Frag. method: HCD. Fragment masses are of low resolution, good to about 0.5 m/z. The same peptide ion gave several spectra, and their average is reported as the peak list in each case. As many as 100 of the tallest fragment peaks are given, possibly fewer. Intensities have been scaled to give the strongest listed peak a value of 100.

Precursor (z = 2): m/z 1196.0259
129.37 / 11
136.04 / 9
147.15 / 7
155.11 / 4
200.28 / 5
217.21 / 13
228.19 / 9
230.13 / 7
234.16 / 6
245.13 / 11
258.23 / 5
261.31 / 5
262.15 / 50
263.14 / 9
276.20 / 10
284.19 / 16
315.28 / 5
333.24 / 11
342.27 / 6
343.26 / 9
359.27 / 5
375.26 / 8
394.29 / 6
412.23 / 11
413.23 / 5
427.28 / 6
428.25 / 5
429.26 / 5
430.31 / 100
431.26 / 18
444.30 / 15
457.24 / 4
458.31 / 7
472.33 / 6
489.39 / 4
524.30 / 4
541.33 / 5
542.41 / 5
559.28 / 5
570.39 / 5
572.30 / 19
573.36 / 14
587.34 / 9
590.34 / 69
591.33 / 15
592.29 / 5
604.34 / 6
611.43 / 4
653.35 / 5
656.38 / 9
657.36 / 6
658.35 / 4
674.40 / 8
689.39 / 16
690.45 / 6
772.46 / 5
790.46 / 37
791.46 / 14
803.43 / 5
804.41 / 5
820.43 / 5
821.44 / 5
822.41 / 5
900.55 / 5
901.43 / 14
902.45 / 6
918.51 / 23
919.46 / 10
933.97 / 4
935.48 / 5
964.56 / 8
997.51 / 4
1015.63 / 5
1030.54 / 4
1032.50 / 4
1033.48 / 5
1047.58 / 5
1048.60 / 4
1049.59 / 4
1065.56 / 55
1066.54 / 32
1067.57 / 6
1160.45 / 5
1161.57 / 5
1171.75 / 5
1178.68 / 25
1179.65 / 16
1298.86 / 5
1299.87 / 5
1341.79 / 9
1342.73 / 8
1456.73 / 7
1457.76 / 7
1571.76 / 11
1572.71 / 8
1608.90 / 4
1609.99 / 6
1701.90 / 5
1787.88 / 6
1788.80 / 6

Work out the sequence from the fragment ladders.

For precursor m/z 1196.0259 and charge 2+: neutral mass 2390.037 Da.

For the y series, read from the C-terminus and start from water plus a proton (19.018):
y1 147.15: +128.13 = K/Q
y2 276.20: +129.05 = E
y3 333.24: +57.04 = G
y4 430.31: +97.07 = P
y(n) 590.34: +160.03 = perhaps C + G (order unknown)
y(n) 689.39: +99.05 = V
y(n) 790.46: +101.07 = T
y(n) 918.51: +128.05 = K/Q
y(n) 1065.56: +147.05 = F
y(n) 1178.68: +113.12 = L/I
y(n) 1341.79: +163.11 = Y
y(n) 1571.76: +229.97 = perhaps D + D, or E + T, or M + V (order unknown)
y(n) 1787.88: +216.12 = perhaps C + L/I, or D + T, or E + S (order unknown)
Gap from the last y ion to MH+: 603.16 = an unread stretch

b-ion ladder, read starting at the N-terminus, from a single proton (1.007):
b2 262.15: +261.14 = perhaps F + N, or M(+15.99) + N (order unknown)
b3 375.26: +113.11 = L/I
b4 489.39: +114.13 = N
b5 604.34: +114.95 = D
b7 820.43: +216.09 = perhaps C + L/I, or D + T, or E + S (order unknown)
b8 935.48: +115.05 = D

Across the two ladders, b 935.48 to the complement of y 1341.79: 114.78 = D

From these steps alone: <gap 261.14>LND<gap 216.09>DDYLF(K/Q)TV<gap 160.03>PGE(K/Q). I and L are not distinguished.

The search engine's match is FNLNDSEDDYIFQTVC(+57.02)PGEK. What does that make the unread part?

FN weighs 261.111, for the gap of 261.14.
SE weighs 216.075, for the gap of 216.09.
C(+57.02) weighs 160.031, for the gap of 160.03.
Its calculated mass is 2390.037 Da, and the precursor gives 2390.037.

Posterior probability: 99%
Fragment assignments: 147.15 y(1), 276.20 y(2), 333.24 y(3), 430.31 y(4), 590.34 y(5), 689.39 y(6), 790.46 y(7), 918.51 y(8), 1065.56 y(9), 1178.68 y(10), 1341.79 y(11), 1571.76 y(13), 1787.88 y(15), 262.15 b(2), 375.26 b(3), 489.39 b(4), 604.34 b(5), 820.43 b(7), 935.48 b(8), 258.23 y(2)-H2O, 315.28 y(3)-H2O, 412.23 y(4)-H2O, 572.30 y(5)-H2O, 772.46 y(7)-H2O, 900.55 y(8)-H2O, 901.43 y(8)-NH3, 1047.58 y(9)-H2O, 1161.57 y(10)-NH3, 245.13 b(2)-NH3, 472.33 b(4)-NH3, 587.34 b(5)-NH3, 674.40 b(6)-NH3, 803.43 b(7)-NH3, 1032.50 b(9)-H2O, 1033.48 b(9)-NH3, 234.16 a(2), 136.04 imm Y, 431.26 y(4) isotope, 591.33 y(5) isotope, 690.45 y(6) isotope, 791.46 y(7) isotope, 902.45 y(8)-NH3 isotope, 919.46 y(8) isotope, 1066.54 y(9) isotope, 1179.65 y(10) isotope, 1342.73 y(11) isotope, 1572.71 y(13) isotope, 1788.80 y(15) isotope